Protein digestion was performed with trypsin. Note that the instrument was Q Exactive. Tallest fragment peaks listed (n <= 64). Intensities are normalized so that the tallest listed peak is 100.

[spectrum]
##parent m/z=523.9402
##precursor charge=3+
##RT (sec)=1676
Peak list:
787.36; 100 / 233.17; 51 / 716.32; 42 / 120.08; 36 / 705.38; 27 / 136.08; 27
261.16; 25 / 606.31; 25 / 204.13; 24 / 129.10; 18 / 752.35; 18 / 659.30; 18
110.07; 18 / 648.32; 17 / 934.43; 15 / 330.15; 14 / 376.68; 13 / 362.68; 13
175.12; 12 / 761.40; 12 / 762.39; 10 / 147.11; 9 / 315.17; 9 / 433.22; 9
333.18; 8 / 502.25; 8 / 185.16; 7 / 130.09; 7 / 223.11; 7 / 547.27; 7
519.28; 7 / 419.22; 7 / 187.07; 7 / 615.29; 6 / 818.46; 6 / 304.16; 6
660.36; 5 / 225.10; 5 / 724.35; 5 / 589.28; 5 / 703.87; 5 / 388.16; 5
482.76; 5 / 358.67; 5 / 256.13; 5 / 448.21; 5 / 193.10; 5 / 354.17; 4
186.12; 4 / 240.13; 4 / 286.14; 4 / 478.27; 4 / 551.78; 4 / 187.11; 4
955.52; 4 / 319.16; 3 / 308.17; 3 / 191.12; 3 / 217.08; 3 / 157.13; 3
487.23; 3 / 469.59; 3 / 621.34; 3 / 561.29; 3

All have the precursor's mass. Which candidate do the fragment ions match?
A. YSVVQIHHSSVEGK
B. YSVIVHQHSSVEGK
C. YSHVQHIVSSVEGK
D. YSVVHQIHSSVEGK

Best fit: C
The counts of b and y ions that match are 9 for A, 8 for B, 18 for C and 9 for D.

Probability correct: 0.99
Marked peaks:
705.38	y7
136.08	immonium Y
606.31	y6
204.13	y2
129.10	y1-H2O
752.35	b6
110.07	immonium H
376.68	b6 2+
147.11	y1
315.17	y3-H2O
433.22	b7 2+
333.18	y3
502.25	y5-NH3
130.09	y1-NH3
223.11	a2
519.28	y5
615.29	b5
818.46	y8
660.36	y12 2+
724.35	a6
589.28	y6-NH3
703.87	y13 2+
388.16	b3
482.76	b8 2+
186.12	y2-H2O
286.14	int(VEG)
478.27	y9 2+
187.11	y2-NH3
955.52	y9
487.23	b4
469.59	y13 3+
Likely also present: LFAGPEEER (2+), giving y1 175.12, b2 261.16, y2 304.16, y5 659.30, y6 716.32, y7 787.36, y8 934.43